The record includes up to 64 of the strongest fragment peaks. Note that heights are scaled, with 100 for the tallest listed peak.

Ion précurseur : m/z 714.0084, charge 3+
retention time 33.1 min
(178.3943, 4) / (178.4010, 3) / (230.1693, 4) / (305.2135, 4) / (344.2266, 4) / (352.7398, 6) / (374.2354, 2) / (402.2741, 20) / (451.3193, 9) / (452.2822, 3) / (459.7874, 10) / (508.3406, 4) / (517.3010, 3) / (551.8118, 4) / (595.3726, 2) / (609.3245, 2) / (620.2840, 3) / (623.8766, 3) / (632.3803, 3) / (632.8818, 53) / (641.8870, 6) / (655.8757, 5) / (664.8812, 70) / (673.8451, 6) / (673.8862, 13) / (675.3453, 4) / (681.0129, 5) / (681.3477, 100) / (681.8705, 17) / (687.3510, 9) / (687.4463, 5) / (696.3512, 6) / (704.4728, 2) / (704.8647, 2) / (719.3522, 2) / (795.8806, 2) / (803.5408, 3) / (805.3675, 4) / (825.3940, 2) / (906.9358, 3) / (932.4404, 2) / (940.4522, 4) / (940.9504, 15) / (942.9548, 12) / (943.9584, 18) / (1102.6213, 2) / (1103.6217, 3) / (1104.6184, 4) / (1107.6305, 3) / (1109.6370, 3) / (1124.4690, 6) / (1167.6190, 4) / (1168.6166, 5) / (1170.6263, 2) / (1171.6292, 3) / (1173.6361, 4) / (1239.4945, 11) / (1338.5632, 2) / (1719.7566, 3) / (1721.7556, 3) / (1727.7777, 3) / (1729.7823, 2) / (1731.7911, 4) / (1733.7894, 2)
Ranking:
1. (tmtpro)-FEDEDS(ph)DDVPRK(tmtpro) (prob. 99%)
Formula: C76[13C]14H141N18[15N]4O35P
Mass error: +0.7 ppm
Explained intensity: 40%
Cleavages seen: 8 of 11
Neutral mass: 2139.003 Da
Order not fixed by the main ion series: E2-D3, D5-S6, P10-R11
Peak assignments: 305.2135 (cleaved tag) | 344.2266 (y3-NH3++) | 352.7398 (y3++) | 402.2741 (y4++) | 451.3193 (y1) | 452.2822 (b1) | 459.7874 (y5++) | 517.3010 (y6++) | 551.8118 (y7-H3PO4++) | 609.3245 (y8-H3PO4++) | 673.8451 (y9-H3PO4++) | 681.3477 (parent-H3PO4+++) | 687.4463 (y3-NH3) | 696.3512 (b3) | 704.4728 (y3) | 795.8806 (y11-H3PO4++) | 803.5408 (y4) | 825.3940 (b4) | 1102.6213 (y7-H3PO4) | 1103.6217 (y7-H3PO4 isotope) | 1124.4690 (b7-H3PO4) | 1239.4945 (b8-H3PO4) | 1338.5632 (b9-H3PO4)

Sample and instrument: The sample was taken from Homo sapiens. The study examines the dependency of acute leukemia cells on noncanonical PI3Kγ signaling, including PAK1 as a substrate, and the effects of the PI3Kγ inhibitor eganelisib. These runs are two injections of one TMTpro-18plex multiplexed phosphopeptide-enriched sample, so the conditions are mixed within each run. Recorded for this sample: extract: phosphopeptide enrichment (Fe-NTA). The protease used was trypsin. Setup: Orbitrap Fusion Lumos, HCD.